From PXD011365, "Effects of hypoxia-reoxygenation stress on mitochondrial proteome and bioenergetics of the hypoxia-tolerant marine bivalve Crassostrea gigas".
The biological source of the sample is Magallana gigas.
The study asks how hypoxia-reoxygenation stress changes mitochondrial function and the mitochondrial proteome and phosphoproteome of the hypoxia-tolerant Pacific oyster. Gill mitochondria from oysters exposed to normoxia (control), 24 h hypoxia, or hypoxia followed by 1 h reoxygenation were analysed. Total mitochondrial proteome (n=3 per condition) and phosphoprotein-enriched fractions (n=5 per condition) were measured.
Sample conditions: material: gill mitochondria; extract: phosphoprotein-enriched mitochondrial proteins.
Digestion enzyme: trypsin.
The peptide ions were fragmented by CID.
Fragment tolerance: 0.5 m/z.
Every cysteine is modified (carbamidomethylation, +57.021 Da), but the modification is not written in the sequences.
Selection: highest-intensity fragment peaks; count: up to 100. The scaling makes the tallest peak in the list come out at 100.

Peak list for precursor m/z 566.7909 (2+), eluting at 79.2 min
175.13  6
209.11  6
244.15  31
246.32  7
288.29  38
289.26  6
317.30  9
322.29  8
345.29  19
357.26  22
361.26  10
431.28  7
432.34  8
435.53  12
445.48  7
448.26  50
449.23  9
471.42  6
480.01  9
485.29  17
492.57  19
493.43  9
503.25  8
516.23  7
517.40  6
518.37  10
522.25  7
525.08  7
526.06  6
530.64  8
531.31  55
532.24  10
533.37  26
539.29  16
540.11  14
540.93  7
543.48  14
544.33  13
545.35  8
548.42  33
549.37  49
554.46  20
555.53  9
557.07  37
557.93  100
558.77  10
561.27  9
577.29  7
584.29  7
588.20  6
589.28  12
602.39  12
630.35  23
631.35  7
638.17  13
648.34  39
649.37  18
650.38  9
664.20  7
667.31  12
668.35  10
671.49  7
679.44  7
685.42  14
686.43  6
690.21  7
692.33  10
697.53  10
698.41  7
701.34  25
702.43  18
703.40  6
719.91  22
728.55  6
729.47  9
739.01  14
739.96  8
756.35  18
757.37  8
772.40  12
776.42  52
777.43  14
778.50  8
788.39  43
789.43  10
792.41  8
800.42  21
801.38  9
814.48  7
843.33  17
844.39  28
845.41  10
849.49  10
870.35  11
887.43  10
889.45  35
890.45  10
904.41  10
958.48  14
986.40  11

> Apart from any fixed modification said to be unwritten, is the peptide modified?
None to report.

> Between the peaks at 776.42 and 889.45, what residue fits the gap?
With a residue mass of 113.08, leucine or isoleucine (L/I) matches the gap of 113.03.

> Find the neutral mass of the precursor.
Evaluating 2 × (m/z − 1.00728) gives 1131.567 Da.

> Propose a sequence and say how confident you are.
DQIQSISWR
Est. probability: 99%
Other possibilities: none

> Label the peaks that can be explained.
175.13 -> y1 | 361.26 -> y2 | 448.26 -> y3 | 561.27 -> y4 | 648.34 -> y5 | 776.42 -> y6 | 889.45 -> y7 | 244.15 -> b2 | 357.26 -> b3 | 485.29 -> b4 | 685.42 -> b6 | 772.40 -> b7 | 958.48 -> b8 | 431.28 -> y3-NH3 | 630.35 -> y5-H2O | 667.31 -> b6-H2O | 557.93 -> p-H2O++ | 449.23 -> y3 13C | 649.37 -> y5 13C | 686.43 -> b6 13C | 777.43 -> y6 13C | 890.45 -> y7 13C

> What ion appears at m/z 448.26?
The peak at m/z 448.26 is y3: the last 3 residues (SWR), charge 1+.

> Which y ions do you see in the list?
y1, y2, y3, y4, y5, y6 and y7.

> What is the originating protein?
Coronin (A0A8W8L221), residues 192 to 200; number of other genes with the same peptide: 4.

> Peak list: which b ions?
b2, b3, b4, b6, b7 and b8.